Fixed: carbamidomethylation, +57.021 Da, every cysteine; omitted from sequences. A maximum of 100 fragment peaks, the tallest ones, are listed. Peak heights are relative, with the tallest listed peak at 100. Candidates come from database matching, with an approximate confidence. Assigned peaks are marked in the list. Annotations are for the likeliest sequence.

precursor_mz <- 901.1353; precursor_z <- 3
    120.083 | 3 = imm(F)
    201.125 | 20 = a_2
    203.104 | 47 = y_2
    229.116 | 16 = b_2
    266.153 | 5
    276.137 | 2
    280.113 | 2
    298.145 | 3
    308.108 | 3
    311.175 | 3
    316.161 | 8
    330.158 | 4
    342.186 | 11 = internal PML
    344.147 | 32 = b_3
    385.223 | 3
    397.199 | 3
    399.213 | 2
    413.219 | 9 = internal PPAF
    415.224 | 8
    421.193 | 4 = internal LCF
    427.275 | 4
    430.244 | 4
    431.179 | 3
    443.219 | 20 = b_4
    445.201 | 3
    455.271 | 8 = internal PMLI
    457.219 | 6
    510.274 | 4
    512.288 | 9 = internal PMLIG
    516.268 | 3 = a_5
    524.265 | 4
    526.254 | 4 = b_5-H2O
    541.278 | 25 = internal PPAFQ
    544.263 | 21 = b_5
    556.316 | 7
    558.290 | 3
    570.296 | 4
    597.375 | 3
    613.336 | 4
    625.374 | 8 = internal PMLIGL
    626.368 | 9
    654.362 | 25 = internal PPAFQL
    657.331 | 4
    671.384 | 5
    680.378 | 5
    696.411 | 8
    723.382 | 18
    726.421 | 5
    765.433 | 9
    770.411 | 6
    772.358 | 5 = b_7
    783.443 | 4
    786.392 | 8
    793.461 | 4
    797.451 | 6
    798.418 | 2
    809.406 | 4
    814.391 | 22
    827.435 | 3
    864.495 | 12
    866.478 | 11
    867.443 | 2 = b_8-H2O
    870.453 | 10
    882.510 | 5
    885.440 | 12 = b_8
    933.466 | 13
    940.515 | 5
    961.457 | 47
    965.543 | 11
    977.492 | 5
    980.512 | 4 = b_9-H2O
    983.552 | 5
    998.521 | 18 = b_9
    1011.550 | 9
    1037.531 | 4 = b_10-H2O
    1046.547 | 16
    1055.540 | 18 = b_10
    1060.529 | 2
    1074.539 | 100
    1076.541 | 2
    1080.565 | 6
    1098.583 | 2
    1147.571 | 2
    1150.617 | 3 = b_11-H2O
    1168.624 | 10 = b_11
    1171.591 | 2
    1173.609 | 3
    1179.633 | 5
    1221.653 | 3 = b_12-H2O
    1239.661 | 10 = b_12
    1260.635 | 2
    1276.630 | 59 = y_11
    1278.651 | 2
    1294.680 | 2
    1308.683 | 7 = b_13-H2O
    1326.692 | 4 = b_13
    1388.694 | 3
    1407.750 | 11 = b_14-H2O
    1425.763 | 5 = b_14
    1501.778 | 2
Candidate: DIDVTPMLIGLASVPPAFQLCFIPS
Conf.: firm
Modified residues: only the fixed ones | Chemical formula: C125H197N27O35S2 | Error: -2.4 ppm | Backbone bonds with an ion: 13 of 24 | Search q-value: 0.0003 | Order not shown by the fragments: D1-I2, P6-M7, P15-I23, P24-S25

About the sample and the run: The sample was digested using trypsin.